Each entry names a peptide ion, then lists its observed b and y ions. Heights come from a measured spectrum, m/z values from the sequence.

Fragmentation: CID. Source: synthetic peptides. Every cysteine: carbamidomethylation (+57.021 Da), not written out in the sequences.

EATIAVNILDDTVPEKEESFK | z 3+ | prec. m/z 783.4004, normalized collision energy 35
931.973 <999> [y16++]
768.875 <206> [y13++]
825.417 <119> [y14++]
497.248 <80> [y8++]
712.333 <71> [y12++]
993.489 <23> [y8+]
546.782 <21> [y9++]
767.393 <20> [y6+]
654.820 <19> [y11++]
585.324 <13> [b6+]
486.256 <13> [b5+]
1110.076 <11> [y20++]
1101.544 <11> [b20++]
699.367 <11> [b7+]
812.451 <11> [b8+]
597.306 <10> [y10++]
415.219 <10> [b4+]
302.135 <9> [b3+]
639.298 <8> [y5+]
896.436 <8> [y7+]
1092.557 <7> [y9+]
984.494 <7> [b18++]
381.213 <6> [y3+]
1193.605 <6> [y10+]
510.256 <5> [y4+]
925.535 <5> [b9+]
855.451 <4> [b16++]
1040.562 <4> [b10+]
448.722 <4> [y7++]
384.200 <4> [y6++]
1155.589 <3> [b11+]
1256.637 <3> [b12+]
1308.632 <3> [y11+]
1355.705 <3> [b13+]
294.181 <1> [y2+]
1536.743 <1> [y13+]

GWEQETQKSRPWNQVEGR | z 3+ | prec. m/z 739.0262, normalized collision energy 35
986.485 <999> [y16++]
793.413 <856> [y13++]
921.964 <816> [y15++]
857.935 <739> [y14++]
614.813 <699> [y10++]
992.469 <431> [b16++]
615.797 <341> [b10++]
987.453 <304> [b8+]
985.485 <279> [y8+]
731.299 <275> [b6+]
678.860 <218> [y11++]
571.297 <188> [y9++]
859.358 <154> [b7+]
702.353 <149> [y6+]
244.108 <112> [b2+]
232.140 <109> [y2+]
630.252 <75> [b5+]
493.246 <58> [y8++]
664.323 <54> [b11++]
373.151 <51> [b3+]
588.310 <46> [y5+]
878.414 <41> [b14++]
501.209 <36> [b4+]
1074.485 <35> [b9+]
757.363 <33> [b12++]
814.384 <33> [b13++]
888.432 <28> [y7+]
1020.980 <28> [b17++]
460.251 <26> [y4+]
927.948 <25> [b15++]
494.230 <25> [b8++]
1230.586 <23> [b10+]
361.183 <20> [y3+]
742.889 <15> [y12++]
1079.525 <10> [y17++]
1484.772 <10> [y12+]
1356.713 <4> [y11+]
1228.618 <3> [y10+]
1513.718 <2> [b12+]
1141.586 <2> [y9+]
1585.819 <1> [y13+]

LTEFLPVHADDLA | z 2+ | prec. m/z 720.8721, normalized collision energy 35
837.410 <999> [y8+]
676.348 <396> [b12++]
619.806 <298> [b11++]
604.334 <242> [b5+]
950.494 <179> [y9+]
1238.605 <123> [b11+]
491.250 <118> [b4+]
1097.563 <115> [y10+]
641.289 <103> [y6+]
1226.605 <89> [y11+]
613.806 <47> [y11++]
664.330 <39> [y12++]
1123.578 <33> [b10+]
800.455 <33> [b7+]
344.182 <31> [b3+]
1008.551 <27> [b9+]
937.514 <27> [b8+]
701.387 <16> [b6+]
475.751 <14> [y9++]
504.230 <13> [y5+]
740.357 <13> [y7+]
215.139 <11> [b2+]
562.293 <7> [b10++]
1327.653 <6> [y12+]
549.285 <6> [y10++]
318.166 <5> [y3+]
419.209 <5> [y8++]
433.193 <3> [y4+]
469.261 <2> [b8++]
1351.689 <2> [b12+]
203.139 <2> [y2+]
321.148 <1> [y6++]

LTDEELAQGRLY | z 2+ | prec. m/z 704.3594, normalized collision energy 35
557.280 <999> [b10++]
508.288 <944> [y4+]
613.822 <748> [b11++]
636.346 <555> [y5+]
707.383 <543> [y6+]
1113.553 <525> [b10+]
900.431 <372> [b8+]
820.468 <353> [y7+]
772.372 <240> [b7+]
295.165 <196> [y2+]
588.251 <185> [b5+]
949.510 <159> [y8+]
1193.580 <154> [y10+]
451.266 <152> [y3+]
1226.638 <88> [b11+]
1078.553 <66> [y9+]
957.452 <64> [b9+]
459.209 <54> [b4+]
539.780 <39> [y9++]
475.259 <37> [y8++]
354.195 <30> [y6++]
330.166 <29> [b3+]
215.139 <23> [b2+]
647.817 <22> [y11++]
597.293 <19> [y10++]
1294.627 <12> [y11+]
701.335 <5> [b6+]

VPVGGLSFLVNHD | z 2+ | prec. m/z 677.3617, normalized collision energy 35
627.828 <999> [y12++]
610.356 <485> [b7+]
610.843 <485> [b12++]
1058.526 <324> [y10+]
597.299 <263> [y5+]
831.400 <261> [y7+]
1157.595 <227> [y11+]
744.367 <119> [y6+]
385.147 <116> [y3+]
523.324 <109> [b6+]
870.508 <102> [b9+]
1001.505 <95> [y9+]
969.577 <93> [b10+]
484.215 <89> [y4+]
579.301 <89> [y11++]
1083.620 <77> [b11+]
944.484 <50> [y8+]
271.104 <46> [y2+]
757.424 <44> [b8+]
353.218 <36> [b4+]
296.197 <32> [b3+]
1254.648 <21> [y12+]
529.767 <21> [y10++]
410.240 <15> [b5+]
501.256 <14> [y9++]
197.128 <14> [b2+]
416.203 <12> [y7++]

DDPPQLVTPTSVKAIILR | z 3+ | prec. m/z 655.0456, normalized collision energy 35
599.880 <999> [y11++]
818.511 <787> [y15++]
549.356 <292> [y10++]
867.038 <286> [y16++]
765.378 <236> [b7+]
705.956 <226> [y13++]
666.309 <92> [b6+]
649.414 <84> [y12++]
769.985 <79> [y14++]
328.114 <45> [b3+]
866.425 <34> [b8+]
553.225 <31> [b5+]
585.408 <25> [y5+]
514.371 <21> [y4+]
231.061 <19> [b2+]
425.167 <16> [b4+]
450.305 <12> [y8++]
899.604 <11> [y8+]
713.503 <11> [y6+]
1097.704 <10> [y10+]
357.255 <10> [y6++]
401.287 <7> [y3+]
838.467 <6> [b16++]
1000.651 <5> [y9+]
812.572 <4> [y7+]
288.203 <3> [y2+]
1064.526 <3> [b10+]
293.208 <3> [y5++]
781.925 <3> [b15++]
725.383 <3> [b14++]
406.789 <2> [y7++]
963.478 <2> [b9+]
201.147 <2> [y3++]
924.551 <2> [y17++]
1250.626 <1> [b12+]
1198.752 <1> [y11+]
1151.558 <1> [b11+]

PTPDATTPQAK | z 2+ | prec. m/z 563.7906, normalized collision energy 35
464.740 <999> [y9++]
928.473 <543> [y9+]
199.108 <83> [b2+]
515.264 <60> [y10++]
716.394 <58> [y7+]
645.357 <47> [y6+]
443.261 <41> [y4+]
544.309 <31> [y5+]
831.421 <27> [y8+]
482.225 <16> [b5+]
411.187 <12> [b4+]
684.320 <12> [b7+]
583.272 <9> [b6+]
1029.521 <8> [y10+]
980.468 <4> [b10+]
909.431 <3> [b9+]
218.150 <3> [y2+]
296.160 <1> [b3+]
781.373 <1> [b8+]
346.208 <1> [y3+]
416.214 <1> [y8++]
323.182 <1> [y6++]
272.658 <1> [y5++]

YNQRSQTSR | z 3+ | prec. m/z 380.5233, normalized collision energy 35
431.728 <999> [y7++]
488.750 <603> [y8++]
363.199 <571> [y3+]
367.699 <357> [y6++]
278.114 <227> [b2+]
439.709 <81> [b7++]
491.257 <70> [y4+]
262.151 <68> [y2+]
325.156 <60> [b5++]
483.225 <57> [b8++]
281.640 <55> [b4++]
578.289 <38> [y5+]
175.119 <36> [y1+]
406.172 <35> [b3+]
389.186 <34> [b6++]
562.273 <17> [b4+]
289.648 <16> [y5++]
246.132 <13> [y4++]
182.103 <12> [y3++]
649.305 <12> [b5+]
131.579 <5> [y2++]
777.364 <3> [b6+]
862.449 <2> [y7+]
734.390 <1> [y6+]

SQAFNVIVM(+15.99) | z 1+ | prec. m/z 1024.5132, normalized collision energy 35
859.467 <999> [b8+]
760.399 <720> [b7+]
647.315 <563> [b6+]
809.423 <112> [y7+]
738.385 <110> [y6+]
591.317 <77> [y5+]
477.274 <63> [y4+]
378.206 <37> [y3+]
548.246 <29> [b5+]
434.203 <13> [b4+]
287.135 <3> [b3+]
937.481 <2> [y8+]

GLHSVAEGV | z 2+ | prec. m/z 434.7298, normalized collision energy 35
694.352 <999> [b7+]
751.373 <476> [b8+]
565.309 <445> [b6+]
175.108 <424> [y2+]
376.190 <264> [b8++]
304.150 <115> [y3+]
494.272 <102> [b5+]
375.187 <91> [y4+]
347.680 <34> [b7++]
308.172 <32> [b3+]
395.204 <26> [b4+]
561.288 <17> [y6+]
474.256 <9> [y5+]
406.219 <9> [y8++]
698.347 <8> [y7+]
283.158 <3> [b6++]
171.113 <2> [b2+]
198.106 <1> [b4++]